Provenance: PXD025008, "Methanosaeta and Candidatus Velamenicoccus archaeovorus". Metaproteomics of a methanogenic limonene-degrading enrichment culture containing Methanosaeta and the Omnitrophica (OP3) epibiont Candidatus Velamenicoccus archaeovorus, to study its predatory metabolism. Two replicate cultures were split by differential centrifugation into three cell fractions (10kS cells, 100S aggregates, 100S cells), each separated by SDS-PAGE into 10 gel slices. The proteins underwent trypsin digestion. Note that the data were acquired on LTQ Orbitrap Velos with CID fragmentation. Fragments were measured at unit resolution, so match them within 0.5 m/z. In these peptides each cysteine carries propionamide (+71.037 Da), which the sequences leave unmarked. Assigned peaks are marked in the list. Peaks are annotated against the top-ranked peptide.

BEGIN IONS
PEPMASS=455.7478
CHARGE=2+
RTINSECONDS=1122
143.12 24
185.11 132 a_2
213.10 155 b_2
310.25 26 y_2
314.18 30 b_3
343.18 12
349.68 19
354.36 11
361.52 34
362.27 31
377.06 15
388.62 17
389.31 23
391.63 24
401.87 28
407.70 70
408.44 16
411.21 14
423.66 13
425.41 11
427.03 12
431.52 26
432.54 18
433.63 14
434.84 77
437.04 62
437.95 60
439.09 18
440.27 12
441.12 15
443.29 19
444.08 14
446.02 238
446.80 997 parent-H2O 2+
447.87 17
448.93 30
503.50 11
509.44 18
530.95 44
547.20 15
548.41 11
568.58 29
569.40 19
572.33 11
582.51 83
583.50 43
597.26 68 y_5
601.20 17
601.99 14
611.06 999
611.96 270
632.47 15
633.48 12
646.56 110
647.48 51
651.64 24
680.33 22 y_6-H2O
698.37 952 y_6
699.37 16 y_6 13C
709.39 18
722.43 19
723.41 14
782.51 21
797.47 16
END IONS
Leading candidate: LVTGTEYK 95%
Modified residues: none
Elemental formula: C41H67N9O14
Calculated mass: 909.4807 Da
Precursor mass error: +0.3 ppm
Matched intensity: 45%
Cleavages seen: 3 of 7
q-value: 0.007